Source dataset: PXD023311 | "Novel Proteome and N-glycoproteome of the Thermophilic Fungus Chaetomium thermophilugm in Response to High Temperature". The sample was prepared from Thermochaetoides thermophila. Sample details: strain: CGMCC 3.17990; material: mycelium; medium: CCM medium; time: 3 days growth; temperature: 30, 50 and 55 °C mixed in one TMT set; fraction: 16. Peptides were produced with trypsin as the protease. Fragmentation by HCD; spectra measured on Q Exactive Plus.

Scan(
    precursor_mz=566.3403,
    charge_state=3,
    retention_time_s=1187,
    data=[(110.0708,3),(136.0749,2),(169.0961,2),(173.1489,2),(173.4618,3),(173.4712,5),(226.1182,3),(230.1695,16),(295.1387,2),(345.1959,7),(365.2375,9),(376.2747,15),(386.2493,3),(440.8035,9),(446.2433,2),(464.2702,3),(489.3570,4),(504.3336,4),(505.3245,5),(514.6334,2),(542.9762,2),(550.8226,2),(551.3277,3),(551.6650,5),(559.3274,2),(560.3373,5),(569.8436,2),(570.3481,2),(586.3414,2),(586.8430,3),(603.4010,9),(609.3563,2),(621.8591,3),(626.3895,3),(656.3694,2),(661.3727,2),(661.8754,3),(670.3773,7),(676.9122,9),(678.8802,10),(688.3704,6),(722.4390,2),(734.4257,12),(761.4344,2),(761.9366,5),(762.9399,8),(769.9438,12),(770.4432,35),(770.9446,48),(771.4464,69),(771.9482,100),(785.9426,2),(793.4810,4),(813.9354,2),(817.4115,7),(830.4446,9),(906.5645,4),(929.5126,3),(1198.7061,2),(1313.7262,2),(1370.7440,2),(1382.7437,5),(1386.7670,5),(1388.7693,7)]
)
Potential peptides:
  (+229.16)-DTLEEFK(+229.16)K(+229.16) | 90%
Mods: a TMT 6/10/11-plex tag on the N-terminus, a TMT 6/10/11-plex tag on K7 and a TMT 6/10/11-plex tag on K8; Molecular formula: C69[13C]12H132N13[15N]3O22; Share of listed intensity explained: 18%; Cleavages seen: 6 of 7; Protein match: Protein disulfide-isomerase (CTHT_0067360, G0SGS2); Residues whose order the peaks leave open: F6-K7
Assigned peaks: 376.2747 (y1), 440.8035 (y3++), 505.3245 (y4++), 569.8436 (y5++), 626.3895 (y6++), 676.9122 (y7++), 345.1959 (b1), 446.2433 (b2), 559.3274 (b3), 688.3704 (b4), 817.4115 (b5), 661.3727 (b7++), 560.3373 (parent-H2O+++), 230.1695 (whole tag), 570.3481 (y5++ M+1), 661.8754 (b7++ M+1)